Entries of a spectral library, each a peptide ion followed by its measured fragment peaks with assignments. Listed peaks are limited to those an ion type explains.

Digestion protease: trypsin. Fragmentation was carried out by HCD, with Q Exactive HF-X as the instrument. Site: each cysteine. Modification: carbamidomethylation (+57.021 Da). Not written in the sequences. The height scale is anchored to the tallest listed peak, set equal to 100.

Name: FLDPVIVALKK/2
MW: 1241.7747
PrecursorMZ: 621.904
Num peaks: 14
120.08 98 F immonium
129.10 22 y1-H2O
130.09 9 y1-NH3
147.11 24 y1
233.17 100 a2
261.16 36 b2
376.19 27 b3
434.31 32 y8 2+
480.32 10 int PVIVA
491.82 15 y9 2+
558.40 14 y5
671.49 18 y6
867.62 56 y8
982.64 48 y9
Confidence in the match: 99%

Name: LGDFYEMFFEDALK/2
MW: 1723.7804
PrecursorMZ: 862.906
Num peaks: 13
120.08 58 F immonium
129.10 24 y1-H2O
136.08 48 Y immonium
147.12 23 y1
286.14 100 b3
320.13 29 int GDF
446.27 32 y4
575.32 20 y5
722.38 39 y6
869.44 66 y7
1000.49 79 y8
1129.53 59 y9
1292.60 58 y10
Confidence in the match: 90%

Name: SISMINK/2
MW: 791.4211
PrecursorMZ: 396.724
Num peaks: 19
104.05 1 M immonium
129.10 16 y1-H2O
130.09 8 y1-NH3
147.11 10 y1
173.13 100 a2
191.09 5 int SM-CO
201.13 12 b2
219.08 11 int SM
228.14 3 int IN
243.15 2 y2-H2O
244.13 5 y2-NH3
261.16 21 y2
288.16 1 b3
332.17 3 int ISM
357.22 2 y3-NH3
374.24 10 y3
505.29 3 y4
575.30 1 y5-NH3
592.32 34 y5
Confidence in the match: 98%

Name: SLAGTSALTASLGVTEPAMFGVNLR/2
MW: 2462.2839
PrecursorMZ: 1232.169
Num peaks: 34
175.12 11 y1
201.13 6 b2
288.21 6 y2
402.25 21 y3
412.23 20 b5-H2O
430.24 10 b5
499.26 10 b6-H2O
558.34 27 y5
570.30 31 b7-H2O
588.31 14 b7
683.38 25 b8-H2O
701.39 13 b8
705.41 20 y6
752.41 5 y14 2+
784.43 22 b9-H2O
802.44 10 b9
836.45 10 y7
855.47 24 b10-H2O
873.48 8 b10
942.50 17 b11-H2O
960.51 5 b11
1004.55 100 y9
1055.59 7 b12-H2O
1112.61 6 b13-H2O
1133.59 29 y10
1211.68 5 b14-H2O
1234.64 76 y11
1333.71 23 y12
1390.73 100 y13
1503.82 23 y14
1590.85 44 y15
1661.89 23 y16
1762.94 24 y17
1876.03 7 y18
Confidence in the match: 99%

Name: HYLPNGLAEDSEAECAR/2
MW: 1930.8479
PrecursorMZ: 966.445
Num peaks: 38
110.07 27 H immonium
136.08 2 Y immonium
175.12 4 y1
273.14 30 a2
301.13 91 b2
396.21 100 b3-H2O
406.19 5 y3
414.22 66 b3
535.23 2 y4
606.27 7 y5
625.32 2 b5
735.32 2 y6
751.33 2 y14-NH3 2+
759.84 16 y14 2+
760.34 18 y14 2+ 13C
795.43 4 b7
807.87 2 y15-NH3 2+
816.38 22 y15 2+
822.35 17 y7
866.46 3 b8
897.91 2 y16 2+
937.38 7 y8
957.44 9 precursor-H2O 2+
957.94 16 precursor-NH3 2+
995.51 2 b9
1066.41 6 y9
1110.52 4 b10
1137.46 13 y10
1250.55 3 y11
1307.58 10 y12
1326.60 2 b12
1421.62 3 y13
1422.61 4 y13 13C
1500.66 2 y14-H2O
1501.65 5 y14-NH3
1518.67 76 y14
1631.76 23 y15
1794.81 3 y16
Confidence in the match: 99%